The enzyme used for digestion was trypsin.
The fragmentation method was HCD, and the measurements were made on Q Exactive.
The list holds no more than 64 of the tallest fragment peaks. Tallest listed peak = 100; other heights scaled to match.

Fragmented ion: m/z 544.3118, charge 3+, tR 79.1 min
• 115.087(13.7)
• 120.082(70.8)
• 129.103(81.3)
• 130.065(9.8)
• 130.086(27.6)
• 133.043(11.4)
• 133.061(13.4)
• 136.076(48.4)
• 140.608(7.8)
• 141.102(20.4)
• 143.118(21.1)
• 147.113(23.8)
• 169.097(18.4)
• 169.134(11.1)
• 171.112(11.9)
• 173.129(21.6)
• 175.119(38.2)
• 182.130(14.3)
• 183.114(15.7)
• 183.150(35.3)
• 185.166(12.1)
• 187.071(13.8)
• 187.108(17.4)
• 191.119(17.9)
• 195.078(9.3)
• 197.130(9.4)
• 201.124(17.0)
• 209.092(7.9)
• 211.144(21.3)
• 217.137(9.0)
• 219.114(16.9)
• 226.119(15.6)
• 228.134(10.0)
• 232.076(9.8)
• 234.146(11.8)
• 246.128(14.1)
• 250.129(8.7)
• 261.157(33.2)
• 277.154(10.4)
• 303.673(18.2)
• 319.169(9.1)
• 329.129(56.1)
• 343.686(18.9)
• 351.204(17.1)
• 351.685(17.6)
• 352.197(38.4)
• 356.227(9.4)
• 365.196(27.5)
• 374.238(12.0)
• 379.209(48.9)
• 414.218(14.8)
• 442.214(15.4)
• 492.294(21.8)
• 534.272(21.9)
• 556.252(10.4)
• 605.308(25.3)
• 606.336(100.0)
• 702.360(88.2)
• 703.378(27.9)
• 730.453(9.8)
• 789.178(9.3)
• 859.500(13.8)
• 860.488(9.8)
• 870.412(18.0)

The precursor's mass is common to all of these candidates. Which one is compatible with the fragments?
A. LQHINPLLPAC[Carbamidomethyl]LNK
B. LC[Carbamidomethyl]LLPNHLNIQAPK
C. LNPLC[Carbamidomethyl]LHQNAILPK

The answer is LQHINPLLPAC[Carbamidomethyl]LNK, option A.

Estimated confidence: almost certain
Labelled peaks:
129.103	y1-H2O
130.086	y1-NH3
133.043	immonium C(cam)
147.113	y1
261.157	y2
303.673	b5²⁺
329.129	int PAC[Carbamidomethyl]
343.686	b6-NH3²⁺
351.685	y6²⁺
352.197	b6²⁺
356.227	y3-H2O
365.196	int HIN
374.238	y3
379.209	b3
442.214	int LPAC[Carbamidomethyl]
492.294	b4
534.272	y4
556.252	int PAC[Carbamidomethyl]LN
605.308	y5
606.336	b5
702.360	y6